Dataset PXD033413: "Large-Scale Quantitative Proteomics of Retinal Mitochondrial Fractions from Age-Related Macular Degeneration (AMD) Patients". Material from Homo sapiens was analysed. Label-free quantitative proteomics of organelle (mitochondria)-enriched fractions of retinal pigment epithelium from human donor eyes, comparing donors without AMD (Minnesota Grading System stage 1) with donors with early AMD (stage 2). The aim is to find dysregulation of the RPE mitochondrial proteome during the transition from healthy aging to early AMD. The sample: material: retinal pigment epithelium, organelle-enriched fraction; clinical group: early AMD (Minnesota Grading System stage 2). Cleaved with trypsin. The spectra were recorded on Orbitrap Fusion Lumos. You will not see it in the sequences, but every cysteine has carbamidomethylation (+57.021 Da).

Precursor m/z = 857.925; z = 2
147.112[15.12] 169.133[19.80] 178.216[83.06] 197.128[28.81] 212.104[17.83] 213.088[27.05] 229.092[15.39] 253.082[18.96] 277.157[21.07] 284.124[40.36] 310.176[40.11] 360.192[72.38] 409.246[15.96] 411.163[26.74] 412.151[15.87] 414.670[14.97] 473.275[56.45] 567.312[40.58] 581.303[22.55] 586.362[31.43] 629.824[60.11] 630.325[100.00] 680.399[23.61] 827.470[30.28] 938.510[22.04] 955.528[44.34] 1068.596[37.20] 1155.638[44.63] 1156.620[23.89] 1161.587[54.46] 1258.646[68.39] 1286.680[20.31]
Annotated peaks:
m/z 147.112: y1
m/z 229.092: internal GGN
m/z 310.176: y2
m/z 409.246: y3
m/z 411.163: b5-H2O
m/z 412.151: b5-NH3
m/z 567.312: y5
m/z 680.399: y6
m/z 827.470: y7
m/z 938.510: y8-NH3
m/z 955.528: y8
m/z 1068.596: y9
m/z 1155.638: y10
m/z 1286.680: y11
Best match: EAGGNMSIQFLGTVYK
Certainty: 0.99
Molecular formula: C76H119N19O24S
Calculated mass: 1713.8396 Da
Share of listed intensity explained: 34%
Bond coverage: 10 of 15
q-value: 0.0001
Protein's organism: Homo sapiens
Precursor neutral mass: 1713.835 Da
Order taken from the database: E1-N5, G12-T13